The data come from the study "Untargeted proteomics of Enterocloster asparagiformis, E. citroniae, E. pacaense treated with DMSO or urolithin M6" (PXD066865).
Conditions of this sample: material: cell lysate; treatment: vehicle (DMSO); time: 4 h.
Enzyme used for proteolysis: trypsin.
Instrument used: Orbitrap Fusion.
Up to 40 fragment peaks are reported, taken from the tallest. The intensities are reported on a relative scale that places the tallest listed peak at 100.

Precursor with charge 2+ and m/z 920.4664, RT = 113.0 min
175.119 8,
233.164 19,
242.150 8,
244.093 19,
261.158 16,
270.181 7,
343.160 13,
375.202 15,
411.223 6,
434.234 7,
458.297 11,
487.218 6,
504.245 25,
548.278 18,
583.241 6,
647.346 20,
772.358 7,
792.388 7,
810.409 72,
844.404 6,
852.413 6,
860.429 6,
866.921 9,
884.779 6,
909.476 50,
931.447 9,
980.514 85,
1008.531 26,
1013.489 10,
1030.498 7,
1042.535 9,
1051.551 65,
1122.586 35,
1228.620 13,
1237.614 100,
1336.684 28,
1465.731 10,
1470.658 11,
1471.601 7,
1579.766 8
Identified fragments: y1+ at 175.119, y4+ at 434.234, y5+ at 548.278, y6+ at 647.346, y7+ at 810.409, y8+ at 909.476, y9+ at 980.514, y10+ at 1051.551, y11+ at 1122.586, y12+ at 1237.614, y13+ at 1336.684, y14+ at 1465.731, y15+ at 1579.766, b2+ at 261.158, b3+ at 375.202, b4+ at 504.245, b9+ at 931.447, b4-NH3+ at 487.218, b10-NH3+ at 1013.489, a2+ at 233.164, AAV internal at 242.150, NE internal at 244.093, NEV internal at 343.160
Candidate sequences:
- FLNEVDAAAVYVNASTR (99%)
Precursor mass error: +1.1 ppm; Matched intensity: 81%; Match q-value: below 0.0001; Measured neutral mass: 1838.918 Da